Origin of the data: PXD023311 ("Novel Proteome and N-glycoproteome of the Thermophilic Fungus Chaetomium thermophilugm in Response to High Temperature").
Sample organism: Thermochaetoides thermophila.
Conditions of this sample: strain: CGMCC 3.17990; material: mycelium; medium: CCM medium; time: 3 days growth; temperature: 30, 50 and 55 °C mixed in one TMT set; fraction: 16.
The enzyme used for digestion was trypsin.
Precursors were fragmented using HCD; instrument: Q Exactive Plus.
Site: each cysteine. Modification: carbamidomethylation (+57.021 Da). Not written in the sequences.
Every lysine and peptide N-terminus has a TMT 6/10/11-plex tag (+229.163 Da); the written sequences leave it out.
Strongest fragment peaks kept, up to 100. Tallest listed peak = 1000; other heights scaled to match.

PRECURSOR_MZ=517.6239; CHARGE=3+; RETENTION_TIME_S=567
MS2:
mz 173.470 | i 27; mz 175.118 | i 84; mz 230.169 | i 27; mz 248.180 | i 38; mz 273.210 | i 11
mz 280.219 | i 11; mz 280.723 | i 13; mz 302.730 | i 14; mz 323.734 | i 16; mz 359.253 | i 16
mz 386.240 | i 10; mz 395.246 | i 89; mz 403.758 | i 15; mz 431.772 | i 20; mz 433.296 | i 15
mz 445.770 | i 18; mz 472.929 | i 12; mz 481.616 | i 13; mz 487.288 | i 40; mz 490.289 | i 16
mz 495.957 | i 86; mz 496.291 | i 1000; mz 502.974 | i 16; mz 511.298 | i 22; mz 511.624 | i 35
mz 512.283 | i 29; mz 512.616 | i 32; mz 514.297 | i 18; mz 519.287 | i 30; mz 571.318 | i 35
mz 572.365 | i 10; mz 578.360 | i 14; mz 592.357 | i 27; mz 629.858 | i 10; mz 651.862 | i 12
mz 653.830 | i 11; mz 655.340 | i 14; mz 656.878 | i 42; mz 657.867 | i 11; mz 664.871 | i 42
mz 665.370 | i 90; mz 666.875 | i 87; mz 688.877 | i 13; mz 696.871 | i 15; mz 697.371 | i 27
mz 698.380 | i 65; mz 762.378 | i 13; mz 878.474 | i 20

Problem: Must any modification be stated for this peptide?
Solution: Yes. Modification(s): oxidation on M5.

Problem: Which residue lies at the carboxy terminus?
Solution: Arginine (R)

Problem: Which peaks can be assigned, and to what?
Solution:
175.118: y1
514.297: y4
762.378: y6
395.246: b3^2
445.770: b4^2
519.287: b5^2
688.877: b8^2
496.291: y4-H2O
698.380: y6-CH4SO
386.240: b3-H2O^2
511.624: parent-H2O^3
230.169: cleaved tag

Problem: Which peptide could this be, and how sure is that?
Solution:
* KSDTM[+15.9949]PLER (90%)

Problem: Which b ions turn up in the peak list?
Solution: b3, b4, b5 and b8.

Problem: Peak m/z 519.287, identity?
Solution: The m/z 519.287 peak is b5^2, meaning the first 5 residues (KSDTM), charge 2+.

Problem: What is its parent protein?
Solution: Reticulon-like protein (CTHT_0038600, G0S8M4, Chaetomium thermophilum), residues 79 to 87.